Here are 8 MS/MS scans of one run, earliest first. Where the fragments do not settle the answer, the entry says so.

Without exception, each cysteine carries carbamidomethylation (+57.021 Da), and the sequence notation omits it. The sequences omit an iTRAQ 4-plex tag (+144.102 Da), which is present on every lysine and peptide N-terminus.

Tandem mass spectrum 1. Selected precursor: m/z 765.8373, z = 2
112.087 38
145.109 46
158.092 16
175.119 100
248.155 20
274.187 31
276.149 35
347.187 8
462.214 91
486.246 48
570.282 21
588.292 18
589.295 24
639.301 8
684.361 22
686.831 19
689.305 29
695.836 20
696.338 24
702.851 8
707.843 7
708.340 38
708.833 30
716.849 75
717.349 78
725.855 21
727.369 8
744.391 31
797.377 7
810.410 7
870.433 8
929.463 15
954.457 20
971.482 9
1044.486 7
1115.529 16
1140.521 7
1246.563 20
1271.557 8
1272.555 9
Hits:
- MADTGS[+79.9663]PGMQRR (95%)
Interpreted peaks: 175.119 = y1, 462.214 = b3, 717.349 = prec-H3PO4^2+ iso1, 716.849 = prec-H3PO4^2+, 486.246 = y9-H3PO4^2+, 145.109 = cleaved tag, 112.087 = R-NH3 immonium, 276.149 = b1, 744.391 = y6, 689.305 = b6-H3PO4, 570.282 = PGMQR internal, 248.155 = a1, 158.092 = y1-NH3, 971.482 = y9-H3PO4, 727.369 = y6-NH3, 870.433 = y8-H3PO4, 347.187 = b2

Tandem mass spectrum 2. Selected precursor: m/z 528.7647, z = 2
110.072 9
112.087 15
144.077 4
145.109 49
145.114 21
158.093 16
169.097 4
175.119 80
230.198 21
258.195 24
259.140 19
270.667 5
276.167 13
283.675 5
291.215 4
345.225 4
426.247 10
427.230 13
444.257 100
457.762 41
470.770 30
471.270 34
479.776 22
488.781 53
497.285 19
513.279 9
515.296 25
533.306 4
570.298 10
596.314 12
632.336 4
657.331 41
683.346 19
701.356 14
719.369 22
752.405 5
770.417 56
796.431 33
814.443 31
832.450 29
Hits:
- LSTS[+79.9663]PATR (98%)
Interpreted peaks: 444.257 = y4, 175.119 = y1, 145.109 = cleaved tag, 515.296 = b4-H3PO4, 258.195 = b1, 479.776 = prec-H3PO4^2+, 230.198 = a1, 259.140 = y2-NH3, 158.093 = y1-NH3, 112.087 = R-NH3 immonium, 701.356 = y7-H3PO4, 427.230 = y4-NH3, 276.167 = y2, 426.247 = y4-H2O, 513.279 = y5-H3PO4, 345.225 = b2

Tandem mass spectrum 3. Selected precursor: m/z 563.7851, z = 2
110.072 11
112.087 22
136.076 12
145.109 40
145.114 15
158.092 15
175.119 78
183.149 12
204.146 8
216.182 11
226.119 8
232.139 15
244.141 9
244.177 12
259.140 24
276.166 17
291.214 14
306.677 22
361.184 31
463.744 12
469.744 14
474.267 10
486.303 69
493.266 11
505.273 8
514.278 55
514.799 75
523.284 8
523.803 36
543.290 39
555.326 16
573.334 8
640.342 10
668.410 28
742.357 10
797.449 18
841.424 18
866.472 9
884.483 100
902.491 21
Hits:
- SELS[+79.9663]PITR (99%)
Interpreted peaks: 175.119 = y1, 514.799 = prec-H3PO4^2+, 486.303 = y4, 145.109 = cleaved tag, 543.290 = b4-H3PO4, 361.184 = b2, 668.410 = y6-H3PO4, 259.140 = y2-NH3, 112.087 = R-NH3 immonium, 797.449 = y7-H3PO4, 276.166 = y2, 555.326 = y5-H3PO4, 232.139 = b1, 158.092 = y1-NH3, 640.342 = b5-H3PO4, 474.267 = b3, 204.146 = a1

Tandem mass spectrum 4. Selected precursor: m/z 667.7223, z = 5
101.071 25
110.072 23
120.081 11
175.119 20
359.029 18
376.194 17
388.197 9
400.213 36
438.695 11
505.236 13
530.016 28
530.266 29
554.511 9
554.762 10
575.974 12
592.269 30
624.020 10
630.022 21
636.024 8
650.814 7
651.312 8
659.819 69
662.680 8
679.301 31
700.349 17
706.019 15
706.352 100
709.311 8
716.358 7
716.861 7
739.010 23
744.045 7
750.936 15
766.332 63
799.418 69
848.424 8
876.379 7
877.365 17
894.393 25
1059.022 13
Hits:
- QRPSADHRKS[+79.9663]YEFEDLLQSSSENSR (85%)
Interpreted peaks: 799.418 = b6, 766.332 = y7, 400.213 = b6^2+, 679.301 = y6, 592.269 = y5, 894.393 = y8, 101.071 = Q immonium, 110.072 = H immonium, 739.010 = b15^3+, 175.119 = y1, 376.194 = y3, 877.365 = y8-NH3, 505.236 = y4, 1059.022 = b15-H3PO4^2+, 120.081 = F immonium, 438.695 = y8-H2O^2+, 876.379 = y8-H2O

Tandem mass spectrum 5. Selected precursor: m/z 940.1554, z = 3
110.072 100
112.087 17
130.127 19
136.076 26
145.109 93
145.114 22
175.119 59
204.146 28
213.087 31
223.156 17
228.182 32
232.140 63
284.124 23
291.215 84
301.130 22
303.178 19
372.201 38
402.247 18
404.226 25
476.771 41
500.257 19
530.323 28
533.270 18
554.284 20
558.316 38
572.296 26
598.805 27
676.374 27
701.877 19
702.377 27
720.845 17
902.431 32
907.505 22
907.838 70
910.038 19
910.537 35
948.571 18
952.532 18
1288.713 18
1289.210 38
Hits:
- SAS[+79.9663]QSSLDKLDQELKEQQK (80%)
- SASQS[+79.9663]SLDKLDQELKEQQK (5%)
The peaks do not settle the modification site.
Interpreted peaks for the leading candidate: 145.109 = cleaved tag, 291.215 = y1, 907.838 = prec-H3PO4^3+ iso1, 232.140 = b1, 372.201 = b3-H3PO4, 910.537 = y11^2+ iso1, 902.431 = b8-H3PO4, 204.146 = a1, 702.377 = b11-H3PO4^2+ iso1, 676.374 = y4, 907.505 = prec-H3PO4^3+, 303.178 = b2, 910.038 = y11^2+, 701.877 = b11-H3PO4^2+, 500.257 = b4-H3PO4, 402.247 = y2-NH3, 948.571 = y5

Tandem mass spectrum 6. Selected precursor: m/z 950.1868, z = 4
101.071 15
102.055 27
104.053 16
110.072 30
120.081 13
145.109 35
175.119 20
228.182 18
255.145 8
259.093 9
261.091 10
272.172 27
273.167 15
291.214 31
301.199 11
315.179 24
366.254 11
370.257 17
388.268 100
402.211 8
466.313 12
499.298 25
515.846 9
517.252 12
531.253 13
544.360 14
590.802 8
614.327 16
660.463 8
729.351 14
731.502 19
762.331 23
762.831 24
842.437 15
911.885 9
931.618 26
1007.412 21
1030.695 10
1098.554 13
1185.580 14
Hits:
- QEEETMDFRSGS[+79.9663]PSDNSGAEEMEVSLAKPK (75%)
- QEEETMDFRS[+79.9663]GSPSDNSGAEEMEVSLAKPK (15%)
The peaks do not settle the modification site.
Interpreted peaks for the leading candidate: 388.268 = y2, 145.109 = cleaved tag, 291.214 = y1, 102.055 = E immonium, 931.618 = y6, 762.831 = b12-H3PO4^2+ iso1, 762.331 = b12-H3PO4^2+, 1007.412 = b7, 731.502 = y4, 370.257 = y2-H2O, 104.053 = M immonium, 101.071 = Q immonium, 273.167 = b1, 544.360 = SLAK internal, 120.081 = F immonium, 531.253 = b3, 466.313 = y6^2+, 366.254 = y4^2+, 1030.695 = y7, 261.091 = EM internal, 259.093 = EE internal, 911.885 = b15-H3PO4^2+, 515.846 = y7^2+, 402.211 = b2, 660.463 = y3

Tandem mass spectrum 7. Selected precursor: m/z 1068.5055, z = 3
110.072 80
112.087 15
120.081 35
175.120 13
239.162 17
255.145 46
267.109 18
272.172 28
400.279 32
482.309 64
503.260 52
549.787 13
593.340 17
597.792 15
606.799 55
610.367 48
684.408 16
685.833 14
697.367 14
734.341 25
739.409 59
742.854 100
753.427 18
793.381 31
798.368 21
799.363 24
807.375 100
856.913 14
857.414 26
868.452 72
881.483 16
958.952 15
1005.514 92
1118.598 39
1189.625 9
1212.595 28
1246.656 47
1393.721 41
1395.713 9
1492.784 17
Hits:
- VRHFS[+79.9663]QSEDTGNEVFGALHEEQPLPR (75%)
- VRHFSQS[+79.9663]EDTGNEVFGALHEEQPLPR (20%)
The peaks do not settle the modification site.
Interpreted peaks for the leading candidate: 742.854 = b12-H3PO4^2+, 807.375 = b13-H3PO4^2+, 1005.514 = y8, 110.072 = H immonium, 868.452 = y7, 482.309 = y4, 739.409 = y6, 606.799 = b9-H3PO4^2+, 503.260 = y8^2+, 610.367 = y5, 1246.656 = y11, 255.145 = y2-NH3, 1393.721 = y12, 1118.598 = y9, 120.081 = F immonium, 400.279 = b2, 272.172 = y2, 1212.595 = b9-H3PO4, 857.414 = b14-H3PO4^2+ iso1, 267.109 = HE internal, 753.427 = b5-H3PO4, 1492.784 = y13, 593.340 = y5-NH3, 684.408 = b4, 881.483 = b6-H3PO4, 112.087 = R-NH3 immonium, 958.952 = b16-H3PO4^2+, 856.913 = b14-H3PO4^2+, 685.833 = b11-H3PO4^2+, 697.367 = y12^2+, 175.120 = y1, 1189.625 = y10

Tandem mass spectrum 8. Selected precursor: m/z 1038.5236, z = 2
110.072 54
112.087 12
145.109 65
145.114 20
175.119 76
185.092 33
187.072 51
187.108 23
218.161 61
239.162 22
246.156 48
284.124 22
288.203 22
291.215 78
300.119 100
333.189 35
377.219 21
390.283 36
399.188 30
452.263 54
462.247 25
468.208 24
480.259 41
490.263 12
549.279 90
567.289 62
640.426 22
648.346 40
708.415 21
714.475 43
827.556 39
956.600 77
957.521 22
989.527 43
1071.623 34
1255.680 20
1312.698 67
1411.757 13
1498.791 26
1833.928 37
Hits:
- TSFSVGS[+79.9663]DDELGPIRK (90%)
Interpreted peaks: 549.279 = b4-H2O, 291.215 = y1, 956.600 = y7, 1312.698 = y11-H3PO4, 145.109 = cleaved tag, 567.289 = b4, 218.161 = a1, 452.263 = a3, 246.156 = b1, 989.527 = prec-H3PO4^2+, 714.475 = y5, 480.259 = b3, 648.346 = b5-H2O, 827.556 = y6, 333.189 = b2, 1071.623 = y8, 1498.791 = y13-H3PO4, 462.247 = b3-H2O, 187.108 = SV internal, 640.426 = y4-NH3, 1255.680 = y10-H3PO4, 1411.757 = y12-H3PO4, 112.087 = R-NH3 immonium

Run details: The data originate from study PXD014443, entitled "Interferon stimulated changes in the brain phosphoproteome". The sample was obtained from Mus musculus. The protein sample was treated with trypsin for digestion. The spectra were recorded on Q Exactive.